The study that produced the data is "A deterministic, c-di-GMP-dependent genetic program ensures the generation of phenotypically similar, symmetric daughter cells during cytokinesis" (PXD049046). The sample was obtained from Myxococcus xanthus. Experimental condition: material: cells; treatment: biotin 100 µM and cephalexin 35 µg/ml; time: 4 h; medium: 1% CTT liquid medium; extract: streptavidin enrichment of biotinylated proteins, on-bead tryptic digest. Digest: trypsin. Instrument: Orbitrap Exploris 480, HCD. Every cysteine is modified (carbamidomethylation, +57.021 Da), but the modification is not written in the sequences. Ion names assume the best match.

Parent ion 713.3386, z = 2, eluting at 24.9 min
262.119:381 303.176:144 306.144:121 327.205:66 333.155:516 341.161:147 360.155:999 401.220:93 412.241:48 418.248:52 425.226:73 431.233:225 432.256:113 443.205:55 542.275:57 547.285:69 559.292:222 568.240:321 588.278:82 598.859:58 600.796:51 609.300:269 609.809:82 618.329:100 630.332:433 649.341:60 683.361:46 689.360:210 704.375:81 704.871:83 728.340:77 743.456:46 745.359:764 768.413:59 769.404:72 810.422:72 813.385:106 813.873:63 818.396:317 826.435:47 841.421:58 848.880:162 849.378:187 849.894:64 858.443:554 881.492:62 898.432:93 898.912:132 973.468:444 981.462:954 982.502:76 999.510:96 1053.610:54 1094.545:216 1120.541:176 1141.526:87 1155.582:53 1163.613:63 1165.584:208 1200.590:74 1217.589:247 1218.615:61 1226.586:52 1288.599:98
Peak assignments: 303.18 y2, 306.14 b3, 360.16 internal PFD, 431.23 y3, 559.29 y4, 568.24 b5, 609.30 y10++, 630.33 y5, 745.36 y6, 841.42 y7-NH3, 849.38 b8-H2O, 858.44 y7, 973.47 y8, 1120.54 y9, 1217.59 y10
Sequence: (pyro)-QPPFDLDAQQQR (prob. 0.99)
Modifications: cyclisation to pyroglutamate on the N-terminus | Calculated monoisotopic mass: 1424.6684 Da | Mass error: -4.1 ppm | Backbone bonds with an ion: 9 of 11 | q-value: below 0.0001 | Protein: Chaperone protein HtpG (htpG, Q1CZI7) | Protein positions: 292-303 | Measured neutral mass: 1424.663 Da